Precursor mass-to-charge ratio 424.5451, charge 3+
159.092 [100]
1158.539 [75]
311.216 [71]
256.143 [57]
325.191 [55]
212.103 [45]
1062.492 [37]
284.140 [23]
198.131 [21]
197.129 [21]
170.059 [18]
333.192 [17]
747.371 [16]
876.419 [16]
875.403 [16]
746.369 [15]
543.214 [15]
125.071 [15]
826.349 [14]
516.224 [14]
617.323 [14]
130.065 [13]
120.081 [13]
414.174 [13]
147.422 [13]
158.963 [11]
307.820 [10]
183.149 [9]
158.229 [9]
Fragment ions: 120.081: F immonium; 159.092: W immonium; 183.149: a_2+; 333.192: y_2+; 617.323: y_4+; 746.369: y_5+; 826.349: int. PWEEFH; 875.403: y_6+; 1158.539: y_8+
Suggested sequence: LPWEEFHWK 99%
Mods: none; Monoisotopic mass: 1270.6135 Da; Matched intensity: 36%; Bond coverage: 5 of 8; Order not fixed by the main ion series: P2-W3, F6-H7, W8-K9

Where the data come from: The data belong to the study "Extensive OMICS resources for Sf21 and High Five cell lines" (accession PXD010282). Species in the dataset: Spodoptera frugiperda and Trichoplusia ni. Sample conditions: strain: High Five; material: cells; extract: tryptic peptides, high pH reversed-phase prefractionated; method: MaxQuant Andromeda peak list, HCD FTMS. Cleavage enzyme: trypsin. Fragments with a clear isotope pattern were recalculated as singly charged ions.